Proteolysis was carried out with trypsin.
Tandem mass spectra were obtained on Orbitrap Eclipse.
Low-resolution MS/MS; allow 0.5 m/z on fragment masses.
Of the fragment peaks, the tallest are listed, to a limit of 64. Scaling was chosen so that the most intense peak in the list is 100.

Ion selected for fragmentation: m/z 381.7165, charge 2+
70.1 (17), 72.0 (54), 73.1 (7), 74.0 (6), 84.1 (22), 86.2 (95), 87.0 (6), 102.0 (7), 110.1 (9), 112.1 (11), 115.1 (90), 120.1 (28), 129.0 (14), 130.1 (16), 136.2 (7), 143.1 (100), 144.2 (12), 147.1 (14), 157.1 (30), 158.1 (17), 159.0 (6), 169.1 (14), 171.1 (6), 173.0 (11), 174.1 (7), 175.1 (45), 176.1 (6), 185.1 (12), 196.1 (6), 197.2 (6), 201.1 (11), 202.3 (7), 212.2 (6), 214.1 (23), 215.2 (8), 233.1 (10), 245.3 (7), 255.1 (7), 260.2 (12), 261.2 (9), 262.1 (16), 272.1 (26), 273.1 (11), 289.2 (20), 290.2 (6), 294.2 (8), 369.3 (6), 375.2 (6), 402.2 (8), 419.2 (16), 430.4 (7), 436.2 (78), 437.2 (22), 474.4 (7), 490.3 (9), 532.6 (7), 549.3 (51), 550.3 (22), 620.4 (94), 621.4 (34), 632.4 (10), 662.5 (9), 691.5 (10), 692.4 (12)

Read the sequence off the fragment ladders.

Precursor neutral mass is 761.418 Da (m/z 381.7165, charge state 2+).

With water plus a proton (19.018) as the starting point, the y ladder from the C-terminus reads:
y1 175.1: +156.1 = R
y2 289.2: +114.1 = N
y3 436.2: +147.0 = F
y4 549.3: +113.1 = L/I
y5 620.4: +71.1 = A
y6 691.5: +71.1 = A
Intact peptide (MH+) less the final y ion: 70.9 = A

b series, N-terminal residue first, counted from a proton (1.007):
b2 143.1: +142.1 = possibly A + A
b3 214.1: +71.0 = A

Result: AAALFNR, 761.418 Da (calculated). The masses do not tell L from I, so that choice is not read from the ladders.

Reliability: secure
Ion assignments:
immonium L/I: 86.2
a2+: 115.1
immonium F: 120.1
b2+: 143.1
y1-H2O+: 157.1
y1+: 175.1
b3-H2O+: 196.1
b3+: 214.1
y2-NH3+: 272.1
y2+: 289.2
y3-NH3+: 419.2
y3+: 436.2
y3+ isotope: 437.2
y4+: 549.3
y4+ isotope: 550.3
y5+: 620.4
y5+ isotope: 621.4
y6+: 691.5